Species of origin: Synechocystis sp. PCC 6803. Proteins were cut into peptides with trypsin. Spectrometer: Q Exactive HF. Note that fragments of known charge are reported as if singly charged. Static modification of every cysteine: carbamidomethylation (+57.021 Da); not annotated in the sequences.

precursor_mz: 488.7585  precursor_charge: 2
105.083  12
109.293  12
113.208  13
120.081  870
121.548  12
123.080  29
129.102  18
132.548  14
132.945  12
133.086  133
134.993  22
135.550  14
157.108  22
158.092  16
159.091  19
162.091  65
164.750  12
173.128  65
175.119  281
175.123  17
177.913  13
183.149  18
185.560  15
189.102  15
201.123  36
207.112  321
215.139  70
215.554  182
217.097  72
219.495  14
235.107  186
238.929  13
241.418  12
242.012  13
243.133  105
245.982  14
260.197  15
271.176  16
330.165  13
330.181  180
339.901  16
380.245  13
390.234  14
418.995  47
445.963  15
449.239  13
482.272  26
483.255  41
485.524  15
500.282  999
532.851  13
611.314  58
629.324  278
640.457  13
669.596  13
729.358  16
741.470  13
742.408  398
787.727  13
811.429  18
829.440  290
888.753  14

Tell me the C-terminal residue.
R = arginine.

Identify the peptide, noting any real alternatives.
FSLEPLDR
Confidence in the match: near certain, 99%
Also possible: none in contention

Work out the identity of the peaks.
120.081: immonium F, 157.108: y1-H2O, 158.092: y1-NH3, 173.128: int SL-CO, 175.119: y1, 201.123: int SL, 207.112: a2, 215.139: int LE-CO, 217.097: b2-H2O, 235.107: b2, 243.133: int LE, 330.165: int SLE, 330.181: b3-H2O, 482.272: y4-H2O, 483.255: y4-NH3, 500.282: y4, 611.314: y5-H2O, 629.324: y5, 742.408: y6, 811.429: y7-H2O, 829.440: y7

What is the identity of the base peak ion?
mz=500.282; ion=y4; description=the last 4 residues (PLDR), charge 1+